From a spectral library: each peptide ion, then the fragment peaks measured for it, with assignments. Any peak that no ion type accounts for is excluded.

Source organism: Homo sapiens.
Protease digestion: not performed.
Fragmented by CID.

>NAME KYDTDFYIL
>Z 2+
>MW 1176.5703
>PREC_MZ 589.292
245.185 9 = y(2)
277.154 3 = internal YI
408.249 4 = y(3)
467.202 9 = b(7)++
514.739 8 = b(8)-H2O++
523.744 100 = b(8)++
555.316 2 = y(4)
623.266 2 = b(5)
770.334 10 = b(6)
933.397 67 = b(7)
1031.470 5 = y(8)-H2O
1046.480 94 = b(8)
Certainty: 0.99